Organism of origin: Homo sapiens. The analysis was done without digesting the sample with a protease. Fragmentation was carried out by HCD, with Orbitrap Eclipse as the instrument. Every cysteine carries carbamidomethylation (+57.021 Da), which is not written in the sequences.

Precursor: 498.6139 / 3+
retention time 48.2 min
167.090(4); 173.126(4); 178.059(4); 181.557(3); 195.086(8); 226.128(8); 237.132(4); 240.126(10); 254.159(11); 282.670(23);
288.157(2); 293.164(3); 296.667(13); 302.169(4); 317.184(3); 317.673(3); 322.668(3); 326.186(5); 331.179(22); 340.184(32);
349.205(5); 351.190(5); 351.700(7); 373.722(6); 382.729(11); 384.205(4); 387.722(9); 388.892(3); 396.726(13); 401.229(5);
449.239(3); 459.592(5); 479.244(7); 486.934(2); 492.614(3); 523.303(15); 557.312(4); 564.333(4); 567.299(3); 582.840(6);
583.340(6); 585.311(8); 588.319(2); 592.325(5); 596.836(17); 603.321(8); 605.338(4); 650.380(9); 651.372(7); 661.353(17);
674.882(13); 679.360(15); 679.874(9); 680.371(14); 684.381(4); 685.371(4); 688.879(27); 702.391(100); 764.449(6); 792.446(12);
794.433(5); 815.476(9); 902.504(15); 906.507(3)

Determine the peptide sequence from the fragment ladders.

The neutral mass calculated from the precursor m/z 498.6139 and charge 3+ is 1492.820 Da.

y series read C-terminus first; origin at water plus a proton (19.018):
y(n) 302.169: +283.151 = a gap that may be P + W (this step gives no order)
y(n) 449.239: +147.070 = F
y(n) 605.338: +156.099 = R
y(n) 702.391: +97.053 = P
y(n) 815.476: +113.085 = L/I
y(n) 902.504: +87.028 = S
MH+ exceeds the last y ion by 591.32, corresponding to a gap that this step does not resolve

Reading the b ions from the N-terminus, with a proton (1.007) as the start:
b2 195.086: +194.079 = a gap that may be G + H (this step gives no order)
b3 351.190: +156.104 = R
b4 479.244: +128.054 = Q
b5 592.325: +113.081 = L/I
b6 679.360: +87.035 = S
b7 792.446: +113.086 = L/I

Partial sequence: <gap 194.079>RQLSLPRF<gap 283.151>. L = Leu or Ile.

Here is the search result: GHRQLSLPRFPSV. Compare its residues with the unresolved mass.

- GH: calculated 194.080, observed 194.079
- PSV: calculated 283.153, observed 283.151
The peptide's calculated mass is 1492.826 Da.

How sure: 0.99
Fragment annotation: y3 at 302.169, y4 at 449.239, y5 at 605.338, y6 at 702.391, y6^2+ at 351.700, y7 at 815.476, y8 at 902.504, y11^2+ at 650.380, b2 at 195.086, b3 at 351.190, b4 at 479.244, b4^2+ at 240.126, b5 at 592.325, b5^2+ at 296.667, b6 at 679.360, b6^2+ at 340.184, b7 at 792.446, b7^2+ at 396.726, b9^2+ at 523.303, b10^2+ at 596.836, b12^2+ at 688.879, y5-17 at 588.319, y6-18 at 684.381, y6-17 at 685.371, b5-17^2+ at 288.157, b6-18 at 661.353, b6-18^2+ at 331.179, b7-18^2+ at 387.722, b12-18^2+ at 679.874, b12-17^2+ at 680.371, a2 at 167.090, a5 at 564.333, a7 at 764.449, p-18^3+ at 492.614, internal-PR at 254.159, internal-PRF at 401.229, internal-PRFPS at 585.311